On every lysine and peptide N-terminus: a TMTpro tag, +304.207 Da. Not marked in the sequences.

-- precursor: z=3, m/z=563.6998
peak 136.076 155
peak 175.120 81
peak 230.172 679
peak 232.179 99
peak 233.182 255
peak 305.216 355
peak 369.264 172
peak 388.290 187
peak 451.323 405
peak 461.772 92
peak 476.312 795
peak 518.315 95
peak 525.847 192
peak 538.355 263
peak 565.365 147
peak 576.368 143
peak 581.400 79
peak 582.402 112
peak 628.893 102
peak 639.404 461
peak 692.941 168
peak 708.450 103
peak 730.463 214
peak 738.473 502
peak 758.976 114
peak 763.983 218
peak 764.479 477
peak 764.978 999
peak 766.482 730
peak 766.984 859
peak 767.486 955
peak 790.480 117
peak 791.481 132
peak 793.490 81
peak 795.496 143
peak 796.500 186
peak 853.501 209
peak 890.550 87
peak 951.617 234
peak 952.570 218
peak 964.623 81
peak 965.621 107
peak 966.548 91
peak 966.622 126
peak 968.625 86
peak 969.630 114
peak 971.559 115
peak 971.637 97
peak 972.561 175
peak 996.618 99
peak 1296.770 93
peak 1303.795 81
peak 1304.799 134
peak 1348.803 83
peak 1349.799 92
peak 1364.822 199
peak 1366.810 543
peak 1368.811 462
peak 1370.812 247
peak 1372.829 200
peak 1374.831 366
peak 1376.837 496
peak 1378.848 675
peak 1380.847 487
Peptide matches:
1) KVDVTSK 99%
Modifications: only the fixed ones
Chemical formula: C57[13C]21H136N12[15N]6O21
Theoretical neutral mass: 1688.0654 Da
Backbone bonds with an ion: 6 of 6
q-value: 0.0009
From protein: Endophilin-A2 (Sh3gl1, Q62419)
Protein positions: 39-45
Observed mass: 1688.078 Da
Peak labels: 476.312 -> b3++, 738.473 -> y4, 639.404 -> y3, 451.323 -> y1, 305.216 -> intact tag, 538.355 -> y2, 951.617 -> b3, 952.570 -> y6, 853.501 -> y5, 525.847 -> b4++, 369.264 -> b1++, 576.368 -> b5++

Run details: Species of origin: Mus musculus. Sample conditions: run type: fraction series; material: hippocampus; fraction: 12. The proteins were cleaved with trypsin. The fragmentation method was HCD, and the measurements were made on Orbitrap Exploris 480.